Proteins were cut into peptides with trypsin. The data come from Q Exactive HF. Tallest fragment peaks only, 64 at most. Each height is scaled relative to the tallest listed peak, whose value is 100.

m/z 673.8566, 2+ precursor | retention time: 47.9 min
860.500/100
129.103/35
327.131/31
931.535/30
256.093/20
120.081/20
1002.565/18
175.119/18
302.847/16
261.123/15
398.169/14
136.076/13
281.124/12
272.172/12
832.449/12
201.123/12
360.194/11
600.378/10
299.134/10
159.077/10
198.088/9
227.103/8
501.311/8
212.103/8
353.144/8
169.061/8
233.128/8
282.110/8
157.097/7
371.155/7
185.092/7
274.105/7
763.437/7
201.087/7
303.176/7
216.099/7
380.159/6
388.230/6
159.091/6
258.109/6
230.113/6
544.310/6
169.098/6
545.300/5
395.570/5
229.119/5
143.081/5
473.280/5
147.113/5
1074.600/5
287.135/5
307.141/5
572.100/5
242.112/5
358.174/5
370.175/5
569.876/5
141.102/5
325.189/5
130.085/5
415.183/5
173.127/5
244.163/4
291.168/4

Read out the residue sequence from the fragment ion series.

A neutral mass of 1345.699 Da follows from the precursor at m/z 673.8566 with charge 2+.

The y ions, taken from the C-terminus, build up from water plus a proton (19.018):
y1 175.119: +156.101 = R
y? 388.230: +213.111 = perhaps G + R, or N + V (order unknown)
y? 501.311: +113.081 = L/I
y? 600.378: +99.067 = V
y? 763.437: +163.059 = Y
y? 860.500: +97.063 = P
y? 931.535: +71.035 = A
y? 1002.565: +71.030 = A
From the end of the y ladder to the whole peptide (MH+): 344.14 = an unresolved gap

These singly charged ions give only part of the sequence: <gap 344.14>AAPYVL<gap 213.111>R. Leu and Ile weigh the same, so both are written L.

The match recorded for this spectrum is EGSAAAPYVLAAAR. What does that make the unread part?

- EGSA: calculated 344.133, observed 344.14
- AAA: calculated 213.111, observed 213.111
The whole peptide comes to 1345.699 Da, against 1345.699 measured.

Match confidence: 0.99
Fragment ions: {"imm Y": 136.076, "int. AP-CO": 141.102, "int. AA": 143.081, "a2": 159.077, "b2-H2O": 169.061, "int. AP": 169.098, "y1": 175.119, "int. GSA-H2O": 198.088, "int. SAA-H2O": 212.103, "int. GSA": 216.099, "int. SAA": 230.113, "int. PY-CO": 233.128, "b3-H2O": 256.093, "int. PY": 261.123, "b3": 274.105, "int. GSAA": 287.135, "b4-H2O": 327.131, "int. PYV": 360.194, "y4": 388.230, "b5-H2O": 398.169, "y5": 501.311, "int. PYVLA": 544.310, "y6": 600.378, "y7": 763.437, "y8": 860.500, "y9": 931.535, "y10": 1002.565}